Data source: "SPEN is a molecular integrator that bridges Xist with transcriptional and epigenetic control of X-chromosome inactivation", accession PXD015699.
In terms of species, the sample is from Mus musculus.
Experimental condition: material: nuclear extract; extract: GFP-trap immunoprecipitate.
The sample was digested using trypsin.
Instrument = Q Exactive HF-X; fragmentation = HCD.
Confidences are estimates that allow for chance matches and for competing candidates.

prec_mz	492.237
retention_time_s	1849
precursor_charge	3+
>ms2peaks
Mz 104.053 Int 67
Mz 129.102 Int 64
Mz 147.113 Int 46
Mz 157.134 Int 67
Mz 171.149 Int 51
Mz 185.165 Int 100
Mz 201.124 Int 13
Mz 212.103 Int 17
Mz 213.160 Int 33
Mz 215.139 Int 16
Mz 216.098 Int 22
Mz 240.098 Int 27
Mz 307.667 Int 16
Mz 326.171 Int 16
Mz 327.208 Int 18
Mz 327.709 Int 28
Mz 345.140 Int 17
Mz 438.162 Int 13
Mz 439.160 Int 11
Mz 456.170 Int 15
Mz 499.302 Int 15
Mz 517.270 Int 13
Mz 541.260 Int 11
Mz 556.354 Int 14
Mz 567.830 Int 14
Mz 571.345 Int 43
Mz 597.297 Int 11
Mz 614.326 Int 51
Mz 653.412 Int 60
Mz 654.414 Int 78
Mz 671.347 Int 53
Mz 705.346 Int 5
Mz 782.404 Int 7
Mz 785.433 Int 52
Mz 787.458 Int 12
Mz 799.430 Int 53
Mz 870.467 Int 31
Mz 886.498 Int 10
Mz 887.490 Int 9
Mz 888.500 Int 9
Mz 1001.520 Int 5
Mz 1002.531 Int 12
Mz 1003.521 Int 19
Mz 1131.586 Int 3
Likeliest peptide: NTLTENMGPNQQK
How sure: strong
Modified residues: none | Chemical formula: C59H99N19O23S | Intensity explained: 30% | Bonds covered: 5 of 12 | From protein: E3 SUMO-protein ligase RanBP2 (Ranbp2, Q9ERU9) | Location: 1103-1115 | Measured neutral mass: 1473.689 Da | Order not fixed by the main ion series: N1-T2, L3-M7, N10-Q12
Matched peaks:
imm M: 104.053
y1-H2O: 129.102
y1: 147.113
b2: 216.098
y5 2+: 307.667
internal TEN: 345.140
y4: 517.270
b5-H2O: 541.260
y5-NH3: 597.297
y5: 614.326
y6: 671.347